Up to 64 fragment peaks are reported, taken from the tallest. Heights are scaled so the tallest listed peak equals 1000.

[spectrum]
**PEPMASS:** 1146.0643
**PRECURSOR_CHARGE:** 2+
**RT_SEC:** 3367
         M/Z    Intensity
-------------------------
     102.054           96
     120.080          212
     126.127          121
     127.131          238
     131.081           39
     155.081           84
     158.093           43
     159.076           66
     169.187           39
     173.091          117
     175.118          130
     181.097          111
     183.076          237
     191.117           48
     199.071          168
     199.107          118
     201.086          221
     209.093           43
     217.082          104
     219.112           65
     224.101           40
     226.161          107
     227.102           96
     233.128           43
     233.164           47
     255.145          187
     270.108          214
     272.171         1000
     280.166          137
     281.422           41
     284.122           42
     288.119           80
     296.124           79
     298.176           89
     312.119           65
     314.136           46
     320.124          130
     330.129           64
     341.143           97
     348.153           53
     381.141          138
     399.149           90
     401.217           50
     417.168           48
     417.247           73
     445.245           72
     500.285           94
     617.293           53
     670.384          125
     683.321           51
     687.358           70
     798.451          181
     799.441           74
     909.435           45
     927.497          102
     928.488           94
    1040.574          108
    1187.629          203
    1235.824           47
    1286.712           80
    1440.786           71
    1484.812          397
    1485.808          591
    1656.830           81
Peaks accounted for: 175.12 -> y1, 272.17 -> y2, 401.22 -> y3, 500.29 -> y4, 670.38 -> y6, 798.45 -> y7, 927.50 -> y8, 1040.57 -> y9, 1187.63 -> y10, 1286.71 -> y11, 1484.81 -> y13, 1656.83 -> y15, 201.09 -> b2, 330.13 -> b3, 417.17 -> b4, 158.09 -> y1-NH3, 255.15 -> y2-NH3, 183.08 -> b2-H2O, 312.12 -> b3-H2O, 399.15 -> b4-H2O, 102.05 -> a1, 173.09 -> a2, 131.08 -> int(SA-CO), 159.08 -> int(SA), 181.10 -> int(PT-H2O), 191.12 -> int(AF-CO), 199.07 -> int(ES-H2O), 199.11 -> int(PT), 209.09 -> int(EP-H2O), 217.08 -> int(ES), 219.11 -> int(AF), 227.10 -> int(EP), 270.11 -> int(GDP), 280.17 -> int(PTV-H2O), 288.12 -> int(AES), 296.12 -> int(DPT-H2O), 298.18 -> int(PTV), 314.14 -> int(DPT), 320.12 -> int(FGD), 445.25 -> int(PTVF), 120.08 -> immonium F, 1485.81 -> y13 isotope
Call: EAESAFGDPTVFLEQAVVEPR - near certain, 99%
Modified residues: none; Bonds covered: 15 of 20; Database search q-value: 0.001; Precursor neutral mass: 2290.114 Da; Residues the ladder does not order: E1-A2, A5-F6, G7-D8, P9-T10, A16-V17

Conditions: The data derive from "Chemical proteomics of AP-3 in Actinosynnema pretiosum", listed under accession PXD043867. Derived from Actinosynnema pretiosum. Sample conditions: strain: ATCC 31280; material: mycelium cell lysate; genotype: wild type; extract: photoaffinity probe pull-down, streptavidin enrichment; tmt mix: dead-YNE control probe (126) and QG-YNE AP-3 probe (127). The proteins underwent trypsin digestion. MS instrument: Orbitrap Fusion Lumos | fragmentation: HCD.